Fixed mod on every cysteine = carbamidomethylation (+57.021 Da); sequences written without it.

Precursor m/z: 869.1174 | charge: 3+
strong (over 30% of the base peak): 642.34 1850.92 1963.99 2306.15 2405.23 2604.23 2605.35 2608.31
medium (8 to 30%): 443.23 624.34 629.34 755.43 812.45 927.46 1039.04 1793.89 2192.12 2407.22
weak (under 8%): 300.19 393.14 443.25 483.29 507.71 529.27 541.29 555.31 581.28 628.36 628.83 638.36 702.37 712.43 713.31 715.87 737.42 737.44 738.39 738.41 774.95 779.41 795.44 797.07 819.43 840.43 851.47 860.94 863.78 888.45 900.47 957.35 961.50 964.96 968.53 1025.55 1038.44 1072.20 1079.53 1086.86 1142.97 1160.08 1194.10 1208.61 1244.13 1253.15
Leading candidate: TVVNDLLGGGEFFDNTVASLRPAGR
Assignment confidence: 90%
Molecular formula: C114H181N33O37
Theoretical neutral mass: 2604.3296 Da
Error: +0.3 ppm
Matched intensity: 65%
Source protein: SusC-like TonB-dependent receptor (Fjoh_0736, A5FLZ8)
Termini: one end was not made by the enzyme
Interpreted peaks: 2605.35 [parent]; 1850.92 [y18]; 1963.99 [y19]; 2405.23 [y23]; 2306.15 [y22]; 642.34 [b6]; 1793.89 [y17]; 755.43 [b7]; 2192.12 [y21]; 624.34 [b6-H2O]; 812.45 [b8]; 1039.04 [y20²⁺]; 629.34 [y12²⁺ M+1]; 529.27 [b5]; 1194.10 [y23-H2O²⁺]; 888.45 [y17-H2O²⁺]; 851.47 [b9-H2O]; 628.83 [y12²⁺]; 840.43 [y15²⁺]; 1244.13 [y24-NH3²⁺]; 795.44 [b8-NH3]; 737.42 [b7-H2O]; 300.19 [b3]; 702.37 [y13²⁺]; 738.41 [b7-NH3]

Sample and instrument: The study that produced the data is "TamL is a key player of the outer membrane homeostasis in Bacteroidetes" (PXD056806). Taxon: Flavobacterium johnsoniae. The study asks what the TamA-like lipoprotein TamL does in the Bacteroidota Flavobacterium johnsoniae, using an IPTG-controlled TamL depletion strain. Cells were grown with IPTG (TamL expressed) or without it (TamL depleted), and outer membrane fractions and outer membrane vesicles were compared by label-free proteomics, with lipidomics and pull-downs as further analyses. Recorded for this sample: medium: CYE medium. Protease: trypsin. For these measurements the instrument was timsTOF Pro.